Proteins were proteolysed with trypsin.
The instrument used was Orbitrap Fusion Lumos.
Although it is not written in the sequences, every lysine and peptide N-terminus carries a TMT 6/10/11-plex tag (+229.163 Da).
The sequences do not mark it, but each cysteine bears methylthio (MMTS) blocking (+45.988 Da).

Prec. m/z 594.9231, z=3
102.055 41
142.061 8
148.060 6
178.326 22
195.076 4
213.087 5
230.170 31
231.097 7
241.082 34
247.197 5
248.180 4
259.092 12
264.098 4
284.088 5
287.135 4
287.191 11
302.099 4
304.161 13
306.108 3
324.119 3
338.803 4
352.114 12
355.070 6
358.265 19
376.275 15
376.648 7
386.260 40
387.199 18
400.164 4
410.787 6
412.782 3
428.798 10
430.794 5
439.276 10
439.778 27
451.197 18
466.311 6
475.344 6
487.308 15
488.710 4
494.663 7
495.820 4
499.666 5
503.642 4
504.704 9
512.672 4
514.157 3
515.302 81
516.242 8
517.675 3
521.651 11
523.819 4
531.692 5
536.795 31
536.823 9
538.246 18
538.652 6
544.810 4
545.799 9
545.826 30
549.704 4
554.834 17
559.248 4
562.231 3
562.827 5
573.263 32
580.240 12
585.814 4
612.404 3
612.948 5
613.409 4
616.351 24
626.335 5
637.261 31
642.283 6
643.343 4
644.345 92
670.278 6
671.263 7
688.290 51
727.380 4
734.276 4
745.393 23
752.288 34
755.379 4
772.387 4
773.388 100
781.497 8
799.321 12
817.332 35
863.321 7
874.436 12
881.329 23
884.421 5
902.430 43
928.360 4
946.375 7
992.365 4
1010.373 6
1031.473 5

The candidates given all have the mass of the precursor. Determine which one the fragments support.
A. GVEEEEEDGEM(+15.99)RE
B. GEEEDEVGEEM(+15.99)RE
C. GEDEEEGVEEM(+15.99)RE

A

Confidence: 99%
Identified fragments:
immonium E: 102.055
y1: 148.060
tag ion: 230.170
EE-CO internal: 231.097
EE-H2O internal: 241.082
EE internal: 259.092
EDG-H2O internal: 284.088
y2-NH3: 287.135
b1: 287.191
EDG internal: 302.099
y2: 304.161
a2: 358.265
y6++: 376.648
b2: 386.260
y3-CH4SO: 387.199
y3: 451.197
a3: 487.308
b3: 515.302
y4-CH4SO: 516.242
y4-H2O: 562.231
y5-CH4SO: 573.263
y4: 580.240
a4: 616.351
b4-H2O: 626.335
y5: 637.261
b4: 644.345
y6-CH4SO: 688.290
y6-H2O: 734.276
a5: 745.393
y6: 752.288
b5-H2O: 755.379
b5: 773.388
y7-CH4SO: 817.332
y7-H2O: 863.321
a6: 874.436
y7: 881.329
b6-H2O: 884.421
b6: 902.430
y8-CH4SO: 946.375
y8-H2O: 992.365
y8: 1010.373
b7: 1031.473